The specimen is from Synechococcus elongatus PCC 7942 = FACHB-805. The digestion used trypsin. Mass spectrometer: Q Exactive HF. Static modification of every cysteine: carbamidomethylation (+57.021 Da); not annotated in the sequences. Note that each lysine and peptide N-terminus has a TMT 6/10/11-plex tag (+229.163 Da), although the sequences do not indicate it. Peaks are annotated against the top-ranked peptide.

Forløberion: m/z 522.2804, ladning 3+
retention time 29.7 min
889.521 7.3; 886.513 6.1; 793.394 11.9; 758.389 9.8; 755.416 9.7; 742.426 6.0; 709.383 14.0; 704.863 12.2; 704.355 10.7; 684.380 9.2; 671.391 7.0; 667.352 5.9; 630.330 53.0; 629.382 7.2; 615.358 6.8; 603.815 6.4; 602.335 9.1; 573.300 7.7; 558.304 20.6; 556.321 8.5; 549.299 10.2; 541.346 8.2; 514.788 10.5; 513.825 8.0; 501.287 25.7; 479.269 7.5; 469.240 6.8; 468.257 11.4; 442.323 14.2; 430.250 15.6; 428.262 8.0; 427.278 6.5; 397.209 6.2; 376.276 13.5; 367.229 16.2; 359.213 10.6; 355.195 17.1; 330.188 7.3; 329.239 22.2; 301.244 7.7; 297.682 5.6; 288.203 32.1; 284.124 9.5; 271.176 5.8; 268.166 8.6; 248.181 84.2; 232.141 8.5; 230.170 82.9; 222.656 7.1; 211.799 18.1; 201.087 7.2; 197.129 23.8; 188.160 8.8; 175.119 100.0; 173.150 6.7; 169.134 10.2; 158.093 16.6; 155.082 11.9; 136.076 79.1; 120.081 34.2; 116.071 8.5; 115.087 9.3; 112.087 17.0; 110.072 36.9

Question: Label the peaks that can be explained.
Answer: 112.09 immonium R-NH3, 136.08 immonium Y, 158.09 y1-NH3, 175.12 y1, 222.66 y3^2, 230.17 tag ion, 359.21 b1, 427.28 y3-NH3, 430.25 b2, 468.26 y7^2, 501.29 b3, 556.32 y4-NH3, 602.34 a4, 603.82 y10^2, 630.33 b4, 684.38 y5-NH3, 755.42 y6-NH3, 793.39 b5

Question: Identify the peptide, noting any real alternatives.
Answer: EAAEYAQELRR
Confidence: 98%